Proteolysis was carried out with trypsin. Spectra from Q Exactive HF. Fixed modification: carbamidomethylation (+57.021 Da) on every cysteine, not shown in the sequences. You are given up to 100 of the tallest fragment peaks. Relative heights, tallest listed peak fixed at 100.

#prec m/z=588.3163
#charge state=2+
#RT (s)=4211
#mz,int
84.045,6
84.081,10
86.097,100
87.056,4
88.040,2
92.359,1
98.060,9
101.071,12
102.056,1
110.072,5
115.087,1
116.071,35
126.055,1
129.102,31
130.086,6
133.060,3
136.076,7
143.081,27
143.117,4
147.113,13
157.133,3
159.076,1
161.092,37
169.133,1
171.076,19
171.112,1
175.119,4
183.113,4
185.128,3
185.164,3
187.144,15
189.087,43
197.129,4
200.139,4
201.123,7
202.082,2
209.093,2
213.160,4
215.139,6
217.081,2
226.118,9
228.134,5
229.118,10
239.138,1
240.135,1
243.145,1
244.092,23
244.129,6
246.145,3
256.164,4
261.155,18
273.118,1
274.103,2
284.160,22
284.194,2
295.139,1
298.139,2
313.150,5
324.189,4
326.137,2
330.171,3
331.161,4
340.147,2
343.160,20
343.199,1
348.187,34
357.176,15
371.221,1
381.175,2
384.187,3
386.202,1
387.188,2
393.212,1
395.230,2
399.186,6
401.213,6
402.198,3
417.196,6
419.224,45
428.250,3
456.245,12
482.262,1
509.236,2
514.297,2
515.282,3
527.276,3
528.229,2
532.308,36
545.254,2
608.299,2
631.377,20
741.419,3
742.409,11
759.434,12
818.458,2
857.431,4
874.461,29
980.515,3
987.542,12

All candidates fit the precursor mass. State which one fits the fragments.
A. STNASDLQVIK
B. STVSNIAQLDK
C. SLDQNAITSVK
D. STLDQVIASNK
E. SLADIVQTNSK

D, STLDQVIASNK. b and y ions matched: 3 for A, 3 for B, 2 for C, 12 for D and 5 for E.

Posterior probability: 99%
Fragment matches: 84.045 is imm Q-NH3; 84.081 is imm K-NH3; 86.097 is imm L/I; 87.056 is imm N; 88.040 is imm D; 101.071 is imm Q; 129.102 is y1-H2O; 130.086 is y1-NH3; 147.113 is y1; 157.133 is internal-IA-CO; 159.076 is internal-AS; 161.092 is a2; 171.076 is b2-H2O; 185.128 is internal-IA; 185.164 is internal-VI-CO; 187.144 is internal-TL-CO; 189.087 is b2; 197.129 is internal-TL-H2O; 200.139 is internal-QV-CO; 201.123 is internal-LD-CO; 202.082 is internal-SN; 213.160 is internal-VI; 215.139 is internal-TL; 228.134 is internal-QV; 229.118 is internal-LD; 243.145 is y2-H2O; 244.092 is internal-DQ; 244.129 is y2-NH3; 261.155 is y2; 273.118 is internal-ASN; 284.160 is b3-H2O; 284.194 is internal-VIA; 331.161 is y3-NH3; 343.160 is internal-DQV; 348.187 is y3; 357.176 is internal-LDQ; 386.202 is internal-IASN; 399.186 is b4-H2O; 401.213 is y4-H2O; 402.198 is y4-NH3; 417.196 is b4; 419.224 is y4; 456.245 is internal-LDQV; 514.297 is y5-H2O; 515.282 is y5-NH3; 528.229 is b5-NH3; 532.308 is y5; 545.254 is b5; 631.377 is y6; 741.419 is y7-H2O; 742.409 is y7-NH3; 759.434 is y7; 857.431 is y8-NH3; 874.461 is y8; 987.542 is y9